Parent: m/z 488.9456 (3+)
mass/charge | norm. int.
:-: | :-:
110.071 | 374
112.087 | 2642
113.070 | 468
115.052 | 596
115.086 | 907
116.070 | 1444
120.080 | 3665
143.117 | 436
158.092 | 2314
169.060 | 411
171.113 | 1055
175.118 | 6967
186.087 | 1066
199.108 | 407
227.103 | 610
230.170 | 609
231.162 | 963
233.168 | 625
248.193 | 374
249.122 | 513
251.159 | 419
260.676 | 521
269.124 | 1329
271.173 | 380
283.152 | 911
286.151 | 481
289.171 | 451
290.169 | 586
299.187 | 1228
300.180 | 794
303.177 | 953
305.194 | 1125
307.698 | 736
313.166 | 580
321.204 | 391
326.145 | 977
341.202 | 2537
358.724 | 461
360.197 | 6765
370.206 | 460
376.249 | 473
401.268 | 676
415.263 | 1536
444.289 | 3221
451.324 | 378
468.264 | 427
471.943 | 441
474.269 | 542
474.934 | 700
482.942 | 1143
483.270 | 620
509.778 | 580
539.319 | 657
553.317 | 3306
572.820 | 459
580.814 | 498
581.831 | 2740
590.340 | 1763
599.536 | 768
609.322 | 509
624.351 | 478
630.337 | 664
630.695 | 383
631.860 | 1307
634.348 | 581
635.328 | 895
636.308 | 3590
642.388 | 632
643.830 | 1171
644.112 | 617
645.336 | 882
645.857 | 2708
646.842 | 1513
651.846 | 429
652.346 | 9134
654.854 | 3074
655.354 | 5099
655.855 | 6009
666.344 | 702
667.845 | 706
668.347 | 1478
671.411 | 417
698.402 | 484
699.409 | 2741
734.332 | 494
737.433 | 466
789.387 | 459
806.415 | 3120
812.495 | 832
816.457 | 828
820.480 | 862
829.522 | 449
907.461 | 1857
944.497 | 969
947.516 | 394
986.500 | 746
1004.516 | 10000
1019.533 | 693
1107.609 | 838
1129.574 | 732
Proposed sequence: (tmtpro)-RPTGLFEGQR
Reliability: 99%
Modified residues: a TMTpro tag on the N-terminus; Precursor mass error: -1.4 ppm; Share of listed intensity explained: 47%; Species: Homo sapiens; Order not fixed by the main ion series: F6-E7
Annotated peaks:
* 1004.516 = y9
* 175.118 = y1
* 360.197 = y3
* 120.080 = F immonium
* 636.308 = y5
* 553.317 = b7++
* 806.415 = y7
* 699.409 = b4-NH3
* 581.831 = b8++
* 645.857 = b9++
* 112.087 = R-NH3 immonium
* 158.092 = y1-NH3
* 907.461 = y8
* 415.263 = b5++
* 482.942 = precursor-H2O+++
* 186.087 = int(GQ)
* 171.113 = int(GL)
* 231.162 = b1++
* 303.177 = y2
* 812.495 = b5-NH3
* 986.500 = y9-H2O
* 642.388 = b3-NH3
* 483.270 = precursor-NH3+++
* 286.151 = y2-NH3
* 358.724 = b4++
* 789.387 = y7-NH3
* 572.820 = b8-H2O++
* 829.522 = b5
* 143.117 = int(GL-CO)
* 199.108 = int(PT)
* 321.204 = b3-H2O++
* 271.173 = b2-NH3++

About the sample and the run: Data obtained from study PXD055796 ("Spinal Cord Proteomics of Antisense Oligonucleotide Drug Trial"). The sample comes from Homo sapiens. Sample details: run type: fraction series; material: spinal cord tissue; extract: high-pH reversed-phase peptide fraction; fraction: 87. The peptides result from digestion with trypsin. Tandem mass spectra were obtained on Orbitrap Astral by means of HCD fragmentation.